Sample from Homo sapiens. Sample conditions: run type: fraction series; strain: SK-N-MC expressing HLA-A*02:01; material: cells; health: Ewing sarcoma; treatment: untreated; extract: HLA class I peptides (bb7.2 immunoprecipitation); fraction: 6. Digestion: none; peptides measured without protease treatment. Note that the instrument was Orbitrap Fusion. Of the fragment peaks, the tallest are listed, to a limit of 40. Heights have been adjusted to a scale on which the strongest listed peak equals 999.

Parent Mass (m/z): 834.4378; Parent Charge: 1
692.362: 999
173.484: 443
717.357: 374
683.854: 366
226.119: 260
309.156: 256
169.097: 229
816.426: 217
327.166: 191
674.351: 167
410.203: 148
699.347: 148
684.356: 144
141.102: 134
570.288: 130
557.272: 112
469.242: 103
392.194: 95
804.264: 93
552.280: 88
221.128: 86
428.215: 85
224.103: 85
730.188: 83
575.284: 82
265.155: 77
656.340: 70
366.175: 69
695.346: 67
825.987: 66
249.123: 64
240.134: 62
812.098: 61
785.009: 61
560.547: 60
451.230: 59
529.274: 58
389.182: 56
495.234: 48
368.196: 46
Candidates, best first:
1) AAPAGTTFV: 99%
Modifications: none
Elemental formula: C38H59N9O12
Calculated monoisotopic mass: 833.4283 Da
Precursor error: +2.6 ppm
Intensity explained: 60%
Bond coverage: 6 of 8
Species: Homo sapiens
Ion assignments: 141.102 -> int(AP-CO); 169.097 -> int(AP); 221.128 -> int(TF-CO); 226.119 -> int(PAG); 240.134 -> b3; 249.123 -> int(TF); 265.155 -> y2; 327.166 -> int(PAGT); 368.196 -> b5; 428.215 -> int(PAGTT); 451.230 -> b6-H2O; 469.242 -> b6; 552.280 -> b7-H2O; 570.288 -> b7; 575.284 -> int(PAGTTF); 674.351 -> y7-H2O; 692.362 -> y7; 699.347 -> b8-H2O; 717.357 -> b8; 816.426 -> p-H2O